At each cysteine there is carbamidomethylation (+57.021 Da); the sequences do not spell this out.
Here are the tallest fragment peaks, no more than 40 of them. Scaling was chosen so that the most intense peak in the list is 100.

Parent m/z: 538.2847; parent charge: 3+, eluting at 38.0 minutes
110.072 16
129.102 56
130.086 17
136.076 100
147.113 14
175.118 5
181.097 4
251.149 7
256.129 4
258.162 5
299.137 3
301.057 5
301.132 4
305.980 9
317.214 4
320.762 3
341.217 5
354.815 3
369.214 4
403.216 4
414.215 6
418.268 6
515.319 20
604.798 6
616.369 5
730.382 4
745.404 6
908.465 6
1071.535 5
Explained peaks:
mz,ion
147.113,y1
317.214,y3
418.268,y4
515.319,y5
258.162,y5^2
616.369,y6
745.404,y7
908.465,y8
1071.535,y9
604.798,y10^2
129.102,y1-H2O
130.086,y1-NH3
251.149,LH internal
256.129,PTG internal
369.214,PTGI internal
414.215,LHY internal
110.072,imm. H
136.076,imm. Y
Top hit: YKLHYYETPTGIK
Estimated confidence: high, 99%
Other candidates: none in contention
Modifications: none; Formula: C77H113N17O21; Backbone bonds with an ion: 9 of 12; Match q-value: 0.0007; Source protein: Trafficking protein particle complex subunit 1 (TRAPPC1, Q9Y5R8); Species: Homo sapiens; Observed mass: 1611.832 Da

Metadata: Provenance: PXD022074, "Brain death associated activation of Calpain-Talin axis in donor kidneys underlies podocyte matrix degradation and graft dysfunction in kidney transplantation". Origin (species): Homo sapiens. Sample conditions: run type: fraction series; material: kidney cortex biopsy, pooled; fraction: gel slice 22. Protein cleavage by trypsin. The mass spectrometer was Q Exactive HF.